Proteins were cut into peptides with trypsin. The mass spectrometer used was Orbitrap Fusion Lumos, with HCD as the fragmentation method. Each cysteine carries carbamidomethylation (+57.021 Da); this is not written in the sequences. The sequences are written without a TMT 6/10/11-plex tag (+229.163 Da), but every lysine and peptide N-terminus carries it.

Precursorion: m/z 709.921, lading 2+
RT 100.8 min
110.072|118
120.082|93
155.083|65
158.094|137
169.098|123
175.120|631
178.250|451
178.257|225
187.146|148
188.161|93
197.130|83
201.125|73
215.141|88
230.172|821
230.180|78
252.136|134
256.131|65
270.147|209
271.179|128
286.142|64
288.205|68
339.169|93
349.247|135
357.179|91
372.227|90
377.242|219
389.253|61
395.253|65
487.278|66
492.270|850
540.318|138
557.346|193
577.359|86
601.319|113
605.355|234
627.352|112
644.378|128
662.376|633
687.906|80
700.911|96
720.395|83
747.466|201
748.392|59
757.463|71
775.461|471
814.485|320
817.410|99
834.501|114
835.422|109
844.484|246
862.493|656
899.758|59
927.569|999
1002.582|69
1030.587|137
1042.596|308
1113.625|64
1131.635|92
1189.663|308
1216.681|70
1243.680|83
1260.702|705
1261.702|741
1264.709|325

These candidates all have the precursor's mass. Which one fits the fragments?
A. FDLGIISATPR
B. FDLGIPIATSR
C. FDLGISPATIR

C, i.e. FDLGISPATIR. How many b and y ions does each candidate match? 11 for A, 11 for B and 17 for C.

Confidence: 99%
Identified fragments:
- 175.120: y1
- 288.205: y2
- 389.253: y3
- 557.346: y5
- 644.378: y6
- 757.463: y7
- 814.485: y8
- 927.569: y9
- 1042.596: y10
- 377.242: b1
- 492.270: b2
- 605.355: b3
- 662.376: b4
- 775.461: b5
- 862.493: b6
- 1030.587: b8
- 1131.635: b9
- 158.094: y1-NH3
- 271.179: y2-NH3
- 372.227: y3-NH3
- 540.318: y5-NH3
- 627.352: y6-NH3
- 844.484: b6-H2O
- 1113.625: b9-H2O
- 349.247: a1
- 577.359: a3
- 747.466: a5
- 834.501: a6
- 700.911: precursor-H2O++
- 169.098: int. PA
- 187.146: int. TI-CO
- 197.130: int. TI-H2O
- 201.125: int. IS
- 215.141: int. TI
- 252.136: int. PAT-H2O
- 256.131: int. SPA
- 270.147: int. PAT
- 286.142: int. DLG
- 357.179: int. SPAT
- 120.082: Imm-F
- 230.172: tag ion